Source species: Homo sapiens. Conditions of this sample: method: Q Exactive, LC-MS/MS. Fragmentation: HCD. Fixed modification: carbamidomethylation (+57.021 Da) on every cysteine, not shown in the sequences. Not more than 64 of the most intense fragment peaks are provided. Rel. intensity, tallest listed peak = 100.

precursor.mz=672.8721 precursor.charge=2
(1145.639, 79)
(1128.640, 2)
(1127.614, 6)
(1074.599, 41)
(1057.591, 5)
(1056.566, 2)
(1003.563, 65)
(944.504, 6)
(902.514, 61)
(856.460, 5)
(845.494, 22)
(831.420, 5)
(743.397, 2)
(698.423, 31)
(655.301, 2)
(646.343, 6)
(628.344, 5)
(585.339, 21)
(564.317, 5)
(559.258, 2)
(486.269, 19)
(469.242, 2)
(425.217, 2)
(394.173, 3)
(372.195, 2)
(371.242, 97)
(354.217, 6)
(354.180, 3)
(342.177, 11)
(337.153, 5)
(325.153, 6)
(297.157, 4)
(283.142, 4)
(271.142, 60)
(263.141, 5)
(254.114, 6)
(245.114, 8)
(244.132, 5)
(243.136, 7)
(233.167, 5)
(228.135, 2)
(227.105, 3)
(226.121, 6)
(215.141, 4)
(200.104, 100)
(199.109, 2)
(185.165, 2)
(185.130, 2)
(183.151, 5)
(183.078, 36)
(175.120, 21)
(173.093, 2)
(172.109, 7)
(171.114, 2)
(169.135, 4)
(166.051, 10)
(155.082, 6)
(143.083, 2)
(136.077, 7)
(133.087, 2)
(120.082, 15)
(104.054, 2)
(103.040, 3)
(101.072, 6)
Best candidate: AQAATGFLVDPVR
Assignment confidence: very high
Alternative assignments: none
Mods: none
Mass error: +7.4 ppm
Matched intensity: 84%
Bonds covered: 10 of 12
Neutral mass: 1343.730 Da
Residues the ladder does not order: A1-Q2, P11-V12
Explained peaks: b2 200.104 | y3 371.242 | y11 1145.639 | y9 1003.563 | y8 902.514 | b3 271.142 | y10 1074.599 | b2-NH3 183.078 | y6 698.423 | y7 845.494 | y1 175.120 | y5 585.339 | y4 486.269 | immonium F 120.082 | b4 342.177 | a2 172.109 | int. AAT-H2O 226.121 | b3-NH3 254.114 | immonium Q 101.072 | int. AT-H2O 155.082 | y3-NH3 354.217 | b4-NH3 325.153 | y11-H2O(2+) 564.317 | int. AAT 244.132 | y12-H2O(2+) 628.344 | b5-H2O 425.217 | y4-NH3 469.242 | int. AT 173.093 | int. AA 143.083